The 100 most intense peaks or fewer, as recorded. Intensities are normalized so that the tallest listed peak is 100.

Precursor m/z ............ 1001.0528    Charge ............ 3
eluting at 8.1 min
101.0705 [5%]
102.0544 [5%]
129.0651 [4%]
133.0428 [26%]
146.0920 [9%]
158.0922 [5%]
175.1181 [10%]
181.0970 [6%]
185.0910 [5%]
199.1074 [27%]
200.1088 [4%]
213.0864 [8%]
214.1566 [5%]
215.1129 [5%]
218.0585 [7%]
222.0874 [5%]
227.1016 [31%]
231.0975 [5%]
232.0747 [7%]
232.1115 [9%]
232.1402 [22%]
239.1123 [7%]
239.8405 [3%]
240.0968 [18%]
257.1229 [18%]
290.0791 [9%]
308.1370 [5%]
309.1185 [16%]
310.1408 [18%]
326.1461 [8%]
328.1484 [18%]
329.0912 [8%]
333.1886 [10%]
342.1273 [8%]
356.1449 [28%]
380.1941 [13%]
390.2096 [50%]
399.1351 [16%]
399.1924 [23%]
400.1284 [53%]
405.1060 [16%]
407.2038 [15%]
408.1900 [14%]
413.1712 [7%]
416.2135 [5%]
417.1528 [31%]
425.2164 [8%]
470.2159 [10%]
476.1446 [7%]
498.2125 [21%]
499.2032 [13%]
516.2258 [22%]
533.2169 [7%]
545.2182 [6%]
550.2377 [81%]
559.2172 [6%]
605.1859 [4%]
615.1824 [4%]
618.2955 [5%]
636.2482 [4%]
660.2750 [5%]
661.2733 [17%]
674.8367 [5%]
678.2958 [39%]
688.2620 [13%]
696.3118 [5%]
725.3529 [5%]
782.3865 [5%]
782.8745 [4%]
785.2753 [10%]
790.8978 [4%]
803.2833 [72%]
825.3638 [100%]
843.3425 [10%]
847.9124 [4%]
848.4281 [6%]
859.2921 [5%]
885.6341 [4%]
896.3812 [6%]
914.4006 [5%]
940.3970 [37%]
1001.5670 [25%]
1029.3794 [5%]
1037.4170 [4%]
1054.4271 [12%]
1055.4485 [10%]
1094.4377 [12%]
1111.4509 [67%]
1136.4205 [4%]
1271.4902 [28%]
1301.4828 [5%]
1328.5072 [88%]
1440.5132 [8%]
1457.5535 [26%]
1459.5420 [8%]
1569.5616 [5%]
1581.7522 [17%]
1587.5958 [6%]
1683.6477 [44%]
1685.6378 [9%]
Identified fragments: y(1)+ (175.1181) | y(2)+ (232.1402) | y(3)+ (333.1886) | y(4)+ (390.2096) | y(5)+ (550.2377) | y(6)+ (678.2958) | y(7)+ (825.3638) | y(8)+ (940.3970) | y(9)+ (1054.4271) | y(10)+ (1111.4509) | y(11)+ (1271.4902) | y(11)++ (636.2482) | y(12)+ (1328.5072) | y(13)+ (1457.5535) | y(15)+ (1683.6477) | b(2)+ (257.1229) | b(3)+ (417.1528) | b(4)+ (516.2258) | b(8)+ (914.4006) | y(1)-NH3+ (158.0922) | y(2)-NH3+ (215.1129) | y(5)-NH3+ (533.2169) | y(6)-H2O+ (660.2750) | y(6)-NH3+ (661.2733) | y(9)-NH3+ (1037.4170) | y(10)-NH3+ (1094.4377) | y(13)-NH3+ (1440.5132) | y(14)-NH3+ (1569.5616) | y(14)-NH3++ (785.2753) | b(2)-H2O+ (239.1123) | b(2)-NH3+ (240.0968) | b(3)-NH3+ (400.1284) | b(4)-H2O+ (498.2125) | b(4)-NH3+ (499.2032) | b(6)-H2O+ (696.3118) | b(8)-H2O+ (896.3812) | b(11)-NH3+ (1301.4828) | a(1)+ (101.0705) | int. PT-H2O (181.0970) | int. DP-CO (185.0910) | int. PT (199.1074) | int. DP (213.0864) | int. GC(+57.02) (218.0585) | int. PE (227.1016) | int. TE (231.0975) | int. AC(+57.02) (232.0747) | int. C(+57.02)E (290.0791) | int. PTE-H2O (310.1408) | int. PTE (328.1484) | int. EDP (342.1273) | int. PEE (356.1449) | int. C(+57.02)ED (405.1060) | int. AC(+57.02)ED (476.1446) | int. PTEAC(+57.02) (559.2172) | int. PTEAC(+57.02)E (688.2620) | imm E (102.0544) | imm C(cam) (133.0428) | int. PT isotope (200.1088)
Suggested sequence: QQC(+57.02)VPTEAC(+57.02)EDPEEGC(+57.02)GNDFQC(+57.02)GTGR
Confidence in the match: 99%
Modifications: carbamidomethylation on C3, carbamidomethylation on C9, carbamidomethylation on C16 and carbamidomethylation on C22
Mass error: -0.4 ppm
Matched intensity: 74%
Order not fixed by the main ion series: P5-A8, C9-D11, P12-E13

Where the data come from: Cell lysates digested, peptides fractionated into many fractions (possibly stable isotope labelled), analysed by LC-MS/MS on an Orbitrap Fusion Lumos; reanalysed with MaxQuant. The peptides come from proteins digested with trypsin. Data acquired on Orbitrap Fusion Lumos.